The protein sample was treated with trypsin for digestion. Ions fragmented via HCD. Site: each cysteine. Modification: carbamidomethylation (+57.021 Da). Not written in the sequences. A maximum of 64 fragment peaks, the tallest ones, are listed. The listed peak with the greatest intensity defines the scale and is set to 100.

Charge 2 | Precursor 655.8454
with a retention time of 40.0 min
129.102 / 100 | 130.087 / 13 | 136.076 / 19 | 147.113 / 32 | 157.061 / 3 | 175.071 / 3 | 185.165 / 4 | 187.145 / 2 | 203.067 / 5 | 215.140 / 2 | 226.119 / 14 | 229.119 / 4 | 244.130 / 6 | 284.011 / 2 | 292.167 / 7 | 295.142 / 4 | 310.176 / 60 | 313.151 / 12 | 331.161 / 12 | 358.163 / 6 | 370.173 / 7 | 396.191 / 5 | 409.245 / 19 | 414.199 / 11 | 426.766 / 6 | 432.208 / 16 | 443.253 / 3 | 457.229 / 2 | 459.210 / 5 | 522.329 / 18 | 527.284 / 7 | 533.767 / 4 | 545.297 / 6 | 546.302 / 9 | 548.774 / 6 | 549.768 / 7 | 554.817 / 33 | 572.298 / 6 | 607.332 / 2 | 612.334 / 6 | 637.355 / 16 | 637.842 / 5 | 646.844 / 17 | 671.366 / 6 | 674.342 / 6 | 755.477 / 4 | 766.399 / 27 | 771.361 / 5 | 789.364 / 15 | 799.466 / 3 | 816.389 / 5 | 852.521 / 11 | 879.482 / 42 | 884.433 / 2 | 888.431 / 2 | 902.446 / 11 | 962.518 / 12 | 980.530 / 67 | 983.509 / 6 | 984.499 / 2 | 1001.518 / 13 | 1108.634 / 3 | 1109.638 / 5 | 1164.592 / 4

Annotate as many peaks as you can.
y1 +K = 147.113, y2 +Y = 310.176, y3 +V = 409.245, y4 +I = 522.329, y5 +D = 637.355, y6 +Q(deam) = 766.399, y7 +L = 879.482, y8 +T = 980.530, y9 +K = 1108.634, y9++ = 554.817, y10++ +D = 612.334, b2 +SD = 203.067, b3 +K = 331.161, b4 +T = 432.208, b5 +L = 545.297, b6 +Q(deam) = 674.342, b7 +D = 789.364, b8 +I = 902.446, b9 +V = 1001.518, b10 +Y = 1164.592, y1-H2O = 129.102, y1-NH3 = 130.087, y2-H2O = 292.167, y8-H2O = 962.518, y9-NH3++ = 546.302, b3-H2O = 313.151, b4-H2O = 414.199, b5-H2O = 527.284, b7-H2O = 771.361, b8-H2O = 884.433, b9-H2O = 983.509, b9-NH3 = 984.499, a2 = 175.071, precursor-H2O++ = 646.844, int TL-CO = 187.145, int TL = 215.140, int DI = 229.119, int DK = 244.130, int LQ(deam)D = 358.163, int Q(deam)DIV = 457.229, int TLQ(deam)D = 459.210, Imm-Y = 136.076

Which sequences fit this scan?
SDKTLQ(deam)DIVYK
Assignment confidence: confident